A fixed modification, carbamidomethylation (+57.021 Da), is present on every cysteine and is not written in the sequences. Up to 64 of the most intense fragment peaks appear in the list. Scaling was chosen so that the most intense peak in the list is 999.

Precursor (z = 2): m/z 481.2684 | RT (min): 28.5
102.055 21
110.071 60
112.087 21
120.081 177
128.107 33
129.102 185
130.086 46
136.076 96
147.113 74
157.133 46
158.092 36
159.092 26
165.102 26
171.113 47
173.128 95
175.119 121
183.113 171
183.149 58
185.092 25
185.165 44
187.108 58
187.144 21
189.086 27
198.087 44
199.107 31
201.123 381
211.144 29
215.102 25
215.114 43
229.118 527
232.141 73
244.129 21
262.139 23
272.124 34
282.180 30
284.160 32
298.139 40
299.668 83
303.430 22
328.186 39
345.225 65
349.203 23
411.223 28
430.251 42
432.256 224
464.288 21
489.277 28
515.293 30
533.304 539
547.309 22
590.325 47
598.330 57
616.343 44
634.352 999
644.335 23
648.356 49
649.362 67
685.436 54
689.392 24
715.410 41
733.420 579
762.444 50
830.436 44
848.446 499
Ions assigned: 175.119 (y1); 232.141 (y2); 345.225 (y3); 432.256 (y4); 533.304 (y5); 634.352 (y6); 733.420 (y7); 848.446 (y8); 229.118 (b2); 328.186 (b3); 158.092 (y1-NH3); 215.114 (y2-NH3); 515.293 (y5-H2O); 616.343 (y6-H2O); 715.410 (y7-H2O); 830.436 (y8-H2O); 411.223 (b4-H2O); 201.123 (a2); 171.113 (int IG); 187.108 (int DV-CO); 189.086 (int TS); 215.102 (int DV); 112.087 (immonium R-NH3)
Putative peptide: LDVTTSIGR, 99%
Chemical formula: C40H72N12O15
Calculated mass: 960.5240 Da
Error: -1.8 ppm
Explained intensity: 68%
Bond coverage: 8 of 8
From protein: Apolipoprotein B-100 (APOB, P04114)
Residues: 3690-3698
Species: Homo sapiens
Stretches of unproven order: none

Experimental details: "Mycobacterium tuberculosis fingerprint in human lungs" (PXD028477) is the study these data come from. Organisms in this study: Homo sapiens and Mycobacterium tuberculosis H37Rv. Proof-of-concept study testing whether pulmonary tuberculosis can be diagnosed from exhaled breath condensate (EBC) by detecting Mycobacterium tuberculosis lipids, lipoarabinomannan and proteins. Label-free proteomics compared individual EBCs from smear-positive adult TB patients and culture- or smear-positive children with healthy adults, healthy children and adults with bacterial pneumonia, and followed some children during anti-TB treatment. Conditions of this sample: material: exhaled breath condensate; extract: total protein, trypsin digest. Proteins were proteolysed with trypsin. MS instrument: Q Exactive HF-X.